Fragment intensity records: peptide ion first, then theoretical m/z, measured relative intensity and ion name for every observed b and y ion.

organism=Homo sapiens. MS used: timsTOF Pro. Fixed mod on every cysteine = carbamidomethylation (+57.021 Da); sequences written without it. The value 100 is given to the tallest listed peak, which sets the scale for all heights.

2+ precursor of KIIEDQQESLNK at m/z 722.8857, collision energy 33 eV
261.156;100 (y2)
355.270;27 (b3)
461.272;32 (y4)
484.313;29 (b4)
590.314;20 (y5)
599.340;21 (b5)
718.373;20 (y6)
727.398;28 (b6)
846.432;41 (y7)
855.457;50 (b7)
961.458;25 (y8)
1071.532;25 (b9)
1090.501;19 (y9)
1203.585;12 (y10)
1316.669;34 (y11)

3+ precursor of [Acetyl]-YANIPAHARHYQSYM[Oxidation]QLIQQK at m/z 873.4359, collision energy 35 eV
672.335;100 (b6)
776.376;48 (b13++)
809.394;39 (b7)
869.938;72 (y13++)
973.986;39 (y15++)
1171.595;23 (y19++)
1173.591;49 (b10)

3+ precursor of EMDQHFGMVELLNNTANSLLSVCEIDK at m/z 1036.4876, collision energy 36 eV
664.297;56 (y5)
829.869;81 (b14++)
850.398;40 (y7)
880.393;100 (b15++)
963.482;42 (y8)
1016.449;64 (b18++)

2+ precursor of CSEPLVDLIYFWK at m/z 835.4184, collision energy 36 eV
248.070;31 (b2)
333.192;58 (y2)
377.113;100 (b3)
474.165;31 (b4)
480.261;54 (y3)
587.249;28 (b5)
643.324;84 (y4)
686.318;52 (b6)
756.408;39 (y5)
801.345;22 (b7)
869.492;27 (y6)
914.429;50 (b8)
984.519;38 (y7)
1027.513;39 (b9)
1083.587;44 (y8)
1190.576;43 (b10)
1196.671;34 (y9)
1293.724;40 (y10)

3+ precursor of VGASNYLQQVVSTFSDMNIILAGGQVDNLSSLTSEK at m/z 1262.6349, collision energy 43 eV
228.134;65 (b3)
363.187;55 (y3)
464.235;51 (y4)
577.319;100 (y5)
592.273;60 (b6)
664.351;22 (y6)
689.346;39 (y13++)
705.357;61 (b7)
751.383;79 (y7)
753.376;39 (y15++)
833.415;24 (b8)
864.467;16 (y8)
866.460;53 (y17++)
961.474;45 (b9)
978.510;41 (y9)
980.023;63 (y19++)
1060.542;64 (b10)
1093.537;46 (y10)
1159.611;85 (b11)
1192.606;45 (y11)
1347.690;50 (b13)